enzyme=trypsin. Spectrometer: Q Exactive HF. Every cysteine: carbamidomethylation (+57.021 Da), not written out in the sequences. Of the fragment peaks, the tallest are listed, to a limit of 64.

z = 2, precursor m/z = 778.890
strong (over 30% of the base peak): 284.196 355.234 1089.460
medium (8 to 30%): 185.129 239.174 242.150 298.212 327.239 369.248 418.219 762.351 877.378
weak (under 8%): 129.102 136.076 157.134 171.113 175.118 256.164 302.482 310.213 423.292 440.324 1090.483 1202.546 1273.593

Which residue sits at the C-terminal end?
R, that is, arginine.

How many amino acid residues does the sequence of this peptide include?
Residue count: 15.

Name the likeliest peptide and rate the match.
- LAVAIPDDSAADGWR: 0.85
- LAVAIPDDSAEGGWR: 0.05

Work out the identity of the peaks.
y(1)+ +R: 175.118
y(3)+ +GW: 418.219
y(7)+: 762.351
y(8)+ +D: 877.378
y(10)+ +PD: 1089.460
y(11)+ +I: 1202.546
b(2)+ +LA: 185.129
b(3)+ +V: 284.196
b(4)+ +A: 355.234
a(2)+: 157.134
a(4)+: 327.239
int(AV): 171.113
int(AVA): 242.150

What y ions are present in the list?
y1, y3, y7, y8, y10 and y11.

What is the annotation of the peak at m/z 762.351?
m/z 762.351 represents y(7)+, namely the last 7 residues (SAADGWR), charge 1+.

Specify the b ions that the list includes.
b2, b3 and b4.

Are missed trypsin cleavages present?
Missed sites: 0.